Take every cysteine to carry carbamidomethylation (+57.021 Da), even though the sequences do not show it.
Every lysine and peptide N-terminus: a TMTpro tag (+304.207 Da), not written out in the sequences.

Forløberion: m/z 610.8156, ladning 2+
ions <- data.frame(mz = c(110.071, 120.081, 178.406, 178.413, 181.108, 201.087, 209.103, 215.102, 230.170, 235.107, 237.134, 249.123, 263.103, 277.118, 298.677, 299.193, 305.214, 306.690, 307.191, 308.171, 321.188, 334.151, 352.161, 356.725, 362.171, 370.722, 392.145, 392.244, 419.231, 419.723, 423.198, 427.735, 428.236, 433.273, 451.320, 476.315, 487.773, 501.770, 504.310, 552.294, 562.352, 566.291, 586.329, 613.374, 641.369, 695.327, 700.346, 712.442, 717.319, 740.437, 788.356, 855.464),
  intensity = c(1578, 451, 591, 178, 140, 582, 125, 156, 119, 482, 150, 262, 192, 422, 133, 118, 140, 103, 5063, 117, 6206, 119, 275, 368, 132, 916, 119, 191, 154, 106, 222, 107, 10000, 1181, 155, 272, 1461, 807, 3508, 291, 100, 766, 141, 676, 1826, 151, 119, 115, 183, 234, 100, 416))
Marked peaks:
  717.319 y6
  788.356 y7 +A
  433.273 b1 +Q
  504.310 b2 +A
  641.369 b3 +H
  740.437 b4 +V
  370.722 b4++
  855.464 b5 +D
  428.236 b5++
  501.770 b6++ +F
  566.291 b7++ +E
  201.087 y2-H2O
  419.231 b5-H2O++
  419.723 b5-NH3++
  476.315 a2
  613.374 a3
  712.442 a4
  181.108 int AH-CO
  209.103 int AH
  215.102 int VD
  235.107 int DF-CO
  237.134 int HV
  249.123 int FE-CO
  263.103 int DF
  277.118 int FE
  308.171 int AHV
  352.161 int HVD
  362.171 int VDF
  392.145 int DFE
  423.198 int AHVD
  110.071 imm. H
  120.081 imm. F
  305.214 intact tag
ID: QAHVDFEA (very high)
Calculated mass: 1219.6158 Da
Error: +0.7 ppm
Explained intensity: 63%
Bond coverage: 7 of 7
Species: Homo sapiens
Observed mass: 1219.617 Da
Peptide ends: one end was not made by the enzyme

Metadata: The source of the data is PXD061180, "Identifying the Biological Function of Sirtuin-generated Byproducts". Derived from Homo sapiens. Experimental condition: strain: HCT116; material: cell lysate; extract: soluble fraction after 48-58 °C heat gradient; multiplexed treatments: water control, O-acetyl-ADP-ribose, ADP-ribose, nicotinamide, NAD, AMP (1 mM each). Digestion protease: trypsin. The mass spectrometer used was Orbitrap Fusion Lumos, with HCD as the fragmentation method.